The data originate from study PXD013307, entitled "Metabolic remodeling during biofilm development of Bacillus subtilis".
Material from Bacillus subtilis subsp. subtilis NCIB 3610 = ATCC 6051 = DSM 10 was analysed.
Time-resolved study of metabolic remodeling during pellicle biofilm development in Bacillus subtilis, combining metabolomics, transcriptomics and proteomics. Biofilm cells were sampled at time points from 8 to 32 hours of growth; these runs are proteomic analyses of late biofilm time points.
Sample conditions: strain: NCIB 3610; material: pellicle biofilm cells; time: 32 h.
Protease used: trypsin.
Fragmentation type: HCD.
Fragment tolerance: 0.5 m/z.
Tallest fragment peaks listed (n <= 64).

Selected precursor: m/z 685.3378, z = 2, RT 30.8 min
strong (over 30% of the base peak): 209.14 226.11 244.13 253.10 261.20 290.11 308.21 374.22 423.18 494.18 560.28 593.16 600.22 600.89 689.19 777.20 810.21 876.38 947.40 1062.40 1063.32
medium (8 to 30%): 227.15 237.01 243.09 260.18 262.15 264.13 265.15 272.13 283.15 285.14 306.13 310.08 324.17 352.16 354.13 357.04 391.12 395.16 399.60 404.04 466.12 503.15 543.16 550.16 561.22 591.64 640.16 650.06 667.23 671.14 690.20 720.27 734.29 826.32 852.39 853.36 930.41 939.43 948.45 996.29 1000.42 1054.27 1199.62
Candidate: AVHDAVGC[Carbamidomethyl]WINK
Probability: 0.99
Mods: carbamidomethylation on C8
Elemental formula: C60H92N18O17S
Theoretical neutral mass: 1368.6609 Da
Mass error: +0.1 ppm
Explained intensity: 52%
Source protein: Probable xanthine dehydrogenase subunit D (pucD, O32144)
Protein positions: 713-724
Precursor neutral mass: 1368.661 Da
Stretches of unproven order: A1-V2, N11-K12
Explained peaks:
261.20	y2
374.22	y3
560.28	y4
720.27	y5
777.20	y6
876.38	y7
947.40	y8
1062.40	y9
1199.62	y10
600.22	y10^2+
308.21	b3
423.18	b4
494.18	b5
593.16	b6
810.21	b8
996.29	b9
243.09	y2-H2O
930.41	y8-NH3
290.11	b3-H2O
395.16	a4
466.12	a5
561.22	y4 iso1
948.45	y8 iso1
1063.32	y9 iso1